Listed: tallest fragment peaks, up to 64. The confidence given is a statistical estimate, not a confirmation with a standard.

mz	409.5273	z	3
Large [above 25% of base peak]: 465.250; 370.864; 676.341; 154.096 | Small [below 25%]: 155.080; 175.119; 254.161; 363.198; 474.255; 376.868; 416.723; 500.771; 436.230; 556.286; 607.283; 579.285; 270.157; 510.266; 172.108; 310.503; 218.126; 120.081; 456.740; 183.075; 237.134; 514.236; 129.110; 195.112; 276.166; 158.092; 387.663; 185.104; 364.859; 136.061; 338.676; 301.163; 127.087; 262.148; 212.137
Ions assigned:
| m/z | ion |
|---|---|
| 175.119 | y1 |
| 276.166 | y2 |
| 363.198 | y3 |
| 510.266 | y4 |
| 387.663 | y6^2 |
| 514.236 | y8^2 |
| 158.092 | y1-NH3 |
| 579.285 | y5-H3PO4 |
| 676.341 | y6-H3PO4 |
| 338.676 | y6-H3PO4^2 |
| 416.723 | y7-H3PO4^2 |
| 465.250 | y8-H3PO4^2 |
| 500.771 | y9-H3PO4^2 |
| 183.075 | b2-NH3 |
| 436.230 | b4-NH3 |
| 218.126 | b4-H2O^2 |
| 172.108 | a2 |
| 376.868 | prec-H3PO4^3 |
| 254.161 | int. PR |
| 120.081 | imm F |
Ranked matches:
* QAPRPS[Phospho]FSTR (high)
Modifications: phosphorylation on S6; Chemical formula: C49H80N17O18P; Monoisotopic mass: 1225.5605 Da; Explained intensity: 64%; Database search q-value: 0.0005

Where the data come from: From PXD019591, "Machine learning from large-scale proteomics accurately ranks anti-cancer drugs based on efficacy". Sampled organism(s): Homo sapiens. Experimental condition: material: cancer cell line. The protease used was trypsin. Instrument of acquisition: Q Exactive Plus.